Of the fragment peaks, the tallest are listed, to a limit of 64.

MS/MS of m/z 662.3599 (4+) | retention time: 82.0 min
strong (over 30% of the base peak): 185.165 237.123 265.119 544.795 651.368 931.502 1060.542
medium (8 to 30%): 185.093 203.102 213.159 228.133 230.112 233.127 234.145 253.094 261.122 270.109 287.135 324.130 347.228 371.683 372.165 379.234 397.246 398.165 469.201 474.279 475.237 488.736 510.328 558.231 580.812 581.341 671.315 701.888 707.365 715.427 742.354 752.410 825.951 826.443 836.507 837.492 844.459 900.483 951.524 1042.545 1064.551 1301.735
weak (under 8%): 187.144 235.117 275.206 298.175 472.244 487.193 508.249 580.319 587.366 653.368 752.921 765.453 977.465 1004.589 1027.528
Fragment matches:
275.206 y_2 +KK
1004.589 y_8
1301.735 y_11 +PAE
651.368 y_11^2
701.888 y_12^2 +T
752.410 y_13^2 +T
825.951 y_14^2 +F
213.159 b_2 +IV
715.427 y_6-17
397.246 b_4-18
510.328 b_5-18
185.165 a_2
Peptide call: IVTTIPGDQAFTTPAESK[Carbamidomethyl]C[Carbamidomethyl]ALLKK, very low
Precursor neutral mass: 2645.410 Da

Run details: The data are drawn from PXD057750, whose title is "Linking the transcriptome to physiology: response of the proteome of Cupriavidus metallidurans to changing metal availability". Source organism: Cupriavidus metallidurans CH34. The sample: medium: Tris-buffered mineral salt medium with sodium gluconate. Proteins were cut into peptides with trypsin. For these measurements the instrument was Orbitrap Exploris 480 and fragmentation was done by HCD.